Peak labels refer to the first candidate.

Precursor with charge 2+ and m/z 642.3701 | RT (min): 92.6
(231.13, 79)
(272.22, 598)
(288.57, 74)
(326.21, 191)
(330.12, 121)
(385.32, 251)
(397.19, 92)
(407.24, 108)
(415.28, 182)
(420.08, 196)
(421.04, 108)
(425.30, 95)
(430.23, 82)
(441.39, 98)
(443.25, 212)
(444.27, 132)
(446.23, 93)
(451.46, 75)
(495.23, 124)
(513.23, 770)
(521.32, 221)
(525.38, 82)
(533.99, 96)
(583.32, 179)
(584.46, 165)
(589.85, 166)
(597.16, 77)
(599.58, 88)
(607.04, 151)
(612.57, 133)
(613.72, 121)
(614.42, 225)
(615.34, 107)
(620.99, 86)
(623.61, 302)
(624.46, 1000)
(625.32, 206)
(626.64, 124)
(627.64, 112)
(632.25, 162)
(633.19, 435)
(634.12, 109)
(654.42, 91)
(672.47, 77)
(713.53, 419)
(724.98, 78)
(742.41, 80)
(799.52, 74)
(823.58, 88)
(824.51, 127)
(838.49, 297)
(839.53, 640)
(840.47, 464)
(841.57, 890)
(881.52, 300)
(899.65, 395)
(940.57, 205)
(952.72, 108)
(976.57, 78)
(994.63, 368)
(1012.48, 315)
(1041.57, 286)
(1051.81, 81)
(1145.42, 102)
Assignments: y2+ 272.22 | y3+ 385.32 | y5+ 612.57 | y6+ 713.53 | y7+ 841.57 | y8+ 940.57 | y9+ 1041.57 | y9++ 521.32 | b4+ 443.25 | b6+ 672.47 | b8+ 899.65 | b9+ 1012.48 | y7-NH3+ 824.51 | b3-H2O+ 326.21 | b4-H2O+ 425.30 | b6-H2O+ 654.42 | b8-H2O+ 881.52 | b9-H2O+ 994.63 | a4+ 415.28 | precursor-H2O++ 633.19
Sequence: EITVQTNLLPR
Assignment confidence: 0.99
PTMs: none
Molecular formula: C56H98N16O18
Mass error: +0.9 ppm
Share of listed intensity explained: 43%
Bond coverage: 7 of 10
Order taken from the database: E1-I2, N7-L8, P10-R11

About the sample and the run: In terms of species, the sample is from Canis lupus familiaris. Sample details: strain: MDCK; material: extracellular vesicles from conditioned medium; medium: MEM with 5% exosome-depleted FBS; extract: ultracentrifugation pellet, tryptic digest. Protease: trypsin. Instrument used: LTQ Orbitrap Elite. Fragment tolerance: 0.5 m/z.